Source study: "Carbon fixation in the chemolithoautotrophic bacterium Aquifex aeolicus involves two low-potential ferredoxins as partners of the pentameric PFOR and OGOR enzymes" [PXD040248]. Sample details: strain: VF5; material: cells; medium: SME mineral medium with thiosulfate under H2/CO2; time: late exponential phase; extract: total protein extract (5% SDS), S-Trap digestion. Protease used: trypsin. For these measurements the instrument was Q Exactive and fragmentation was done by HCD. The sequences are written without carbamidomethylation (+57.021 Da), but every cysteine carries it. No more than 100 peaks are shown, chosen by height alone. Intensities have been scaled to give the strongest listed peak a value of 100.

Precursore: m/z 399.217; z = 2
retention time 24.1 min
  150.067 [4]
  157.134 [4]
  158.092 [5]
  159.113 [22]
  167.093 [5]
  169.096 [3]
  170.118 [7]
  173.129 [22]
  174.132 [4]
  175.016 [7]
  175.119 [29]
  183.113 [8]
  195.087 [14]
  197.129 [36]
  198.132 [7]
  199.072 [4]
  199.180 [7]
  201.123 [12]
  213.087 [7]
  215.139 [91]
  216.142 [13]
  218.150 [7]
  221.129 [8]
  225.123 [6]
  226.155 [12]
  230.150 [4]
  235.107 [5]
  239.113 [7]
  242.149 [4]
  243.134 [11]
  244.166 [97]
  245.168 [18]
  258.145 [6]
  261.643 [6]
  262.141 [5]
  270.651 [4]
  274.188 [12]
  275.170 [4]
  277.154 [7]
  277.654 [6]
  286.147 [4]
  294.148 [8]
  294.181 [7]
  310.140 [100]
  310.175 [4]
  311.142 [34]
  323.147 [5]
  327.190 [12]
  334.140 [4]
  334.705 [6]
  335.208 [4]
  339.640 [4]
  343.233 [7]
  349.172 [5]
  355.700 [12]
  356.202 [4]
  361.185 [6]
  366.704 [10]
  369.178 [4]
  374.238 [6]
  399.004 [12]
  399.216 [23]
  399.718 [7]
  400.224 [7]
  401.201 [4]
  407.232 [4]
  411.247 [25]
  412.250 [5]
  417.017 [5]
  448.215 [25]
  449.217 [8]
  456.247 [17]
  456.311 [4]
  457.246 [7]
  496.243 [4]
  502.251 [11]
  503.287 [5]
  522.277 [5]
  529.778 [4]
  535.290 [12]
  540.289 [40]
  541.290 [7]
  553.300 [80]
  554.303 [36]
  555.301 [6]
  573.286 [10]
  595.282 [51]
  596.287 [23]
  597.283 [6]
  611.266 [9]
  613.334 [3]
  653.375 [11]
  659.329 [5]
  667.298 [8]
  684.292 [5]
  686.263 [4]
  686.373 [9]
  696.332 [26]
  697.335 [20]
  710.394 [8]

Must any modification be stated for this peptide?
Nope.

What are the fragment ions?
* 175.119 = y1 +R
* 274.188 = y2 +V
* 411.247 = y3 +H
* 540.289 = y4 +E
* 270.651 = y4²⁺
* 653.375 = y5 +L
* 327.190 = y5²⁺
* 710.394 = y6 +G
* 355.700 = y6²⁺
* 258.145 = b3 +SGL
* 158.092 = y1-NH3
* 522.277 = y4-H2O
* 261.643 = y4-H2O²⁺
* 369.178 = b4-H2O
* 230.150 = a3
* 399.216 = parent²⁺
* 356.202 = y6²⁺ isotope
* 399.718 = parent²⁺ isotope
* 400.224 = parent²⁺ 2nd isotope
* 412.250 = y3 isotope
* 541.290 = y4 isotope

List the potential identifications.
1. SGLEHVR, 99%

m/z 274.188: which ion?
Peak m/z 274.188 -> y2: the last 2 residues (VR), charge 1+.

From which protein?
Type 2 topoisomerase subunit B (gyrB, O67137), residues 21 to 27.